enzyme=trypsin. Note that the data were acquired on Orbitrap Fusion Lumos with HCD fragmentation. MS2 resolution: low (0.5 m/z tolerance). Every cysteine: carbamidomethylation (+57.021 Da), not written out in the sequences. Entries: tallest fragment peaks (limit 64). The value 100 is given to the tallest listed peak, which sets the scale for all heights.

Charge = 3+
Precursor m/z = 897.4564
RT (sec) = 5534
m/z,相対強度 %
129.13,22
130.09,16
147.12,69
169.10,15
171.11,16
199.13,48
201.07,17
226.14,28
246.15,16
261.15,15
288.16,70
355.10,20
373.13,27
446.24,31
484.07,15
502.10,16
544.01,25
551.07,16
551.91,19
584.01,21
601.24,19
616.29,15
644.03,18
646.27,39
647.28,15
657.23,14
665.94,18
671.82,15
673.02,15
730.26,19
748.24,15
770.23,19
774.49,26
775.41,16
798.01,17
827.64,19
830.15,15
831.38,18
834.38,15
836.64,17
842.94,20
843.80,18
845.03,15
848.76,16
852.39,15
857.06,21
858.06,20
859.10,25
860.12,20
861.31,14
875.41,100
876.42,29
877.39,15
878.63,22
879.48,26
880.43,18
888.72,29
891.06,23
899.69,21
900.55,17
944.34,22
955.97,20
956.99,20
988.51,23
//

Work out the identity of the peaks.
147.12 y1 +K
246.15 y2 +V
446.24 y4 +SL
646.27 y6 +SL
774.49 y7 +Q
875.41 y8 +T
988.51 y9 +L
355.10 b3 +ILQ
616.29 b5 +CT
551.91 b9²⁺
601.24 b10²⁺ +V
665.94 b11²⁺ +E
730.26 b12²⁺ +Q
199.13 a2
831.38 a7
647.28 y6 isotope
775.41 y7 isotope
876.42 y8 isotope

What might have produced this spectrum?
ILQCTKDNEVEQEDLTQSLSLVK
Probability correct: 0.99

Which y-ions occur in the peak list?
y1, y2, y4, y6, y7, y8 and y9.

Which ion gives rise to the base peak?
m/z 875.41 corresponds to y8, i.e. the last 8 residues (TQSLSLVK), charge 1+.